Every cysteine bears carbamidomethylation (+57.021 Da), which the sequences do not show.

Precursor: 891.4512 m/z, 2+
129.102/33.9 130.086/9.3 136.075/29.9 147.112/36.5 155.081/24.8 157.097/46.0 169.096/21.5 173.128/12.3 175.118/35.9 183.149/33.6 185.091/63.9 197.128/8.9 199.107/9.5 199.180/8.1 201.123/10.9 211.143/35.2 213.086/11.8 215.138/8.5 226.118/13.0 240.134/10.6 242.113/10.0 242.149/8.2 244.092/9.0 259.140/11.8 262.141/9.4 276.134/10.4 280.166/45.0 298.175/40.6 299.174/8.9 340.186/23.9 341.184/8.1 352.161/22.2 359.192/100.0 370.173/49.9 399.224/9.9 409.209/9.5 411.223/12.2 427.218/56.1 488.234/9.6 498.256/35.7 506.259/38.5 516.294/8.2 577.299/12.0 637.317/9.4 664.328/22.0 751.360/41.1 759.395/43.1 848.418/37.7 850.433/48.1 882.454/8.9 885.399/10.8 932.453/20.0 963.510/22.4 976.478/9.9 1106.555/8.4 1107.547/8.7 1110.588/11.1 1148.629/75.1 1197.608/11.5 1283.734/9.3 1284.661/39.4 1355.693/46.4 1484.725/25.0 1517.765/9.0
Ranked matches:
1. SPLEASSFIVSSAFPDK, very high, 99%
Modifications: none
Monoisotopic mass: 1780.8883 Da
Backbone bonds with an ion: 15 of 16
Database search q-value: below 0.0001
Precursor neutral mass: 1780.888 Da
Fragment assignments: y1-H2O = 129.102, y1-NH3 = 130.086, y1 = 147.112, a2 = 157.097, internal-PL-CO = 183.149, b2 = 185.091, internal-PL = 211.143, internal-PD = 213.086, y2 = 262.141, b3-H2O = 280.166, b3 = 298.175, internal-PLE = 340.186, y3-H2O = 341.184, y3 = 359.192, a4 = 399.224, b4-H2O = 409.209, internal-PLEA = 411.223, b4 = 427.218, b5 = 498.256, y4 = 506.259, y5 = 577.299, y6 = 664.328, y7 = 751.360, y8 = 850.433, parent-H2O++ = 882.454, y9 = 963.510, y10 = 1110.588, y11 = 1197.608, y12 = 1284.661, y13 = 1355.693, y14 = 1484.725

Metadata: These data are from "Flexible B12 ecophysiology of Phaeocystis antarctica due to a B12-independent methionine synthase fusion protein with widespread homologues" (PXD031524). Sample source (organism): Phaeocystis antarctica. The proteins underwent trypsin digestion. Measured on Q Exactive.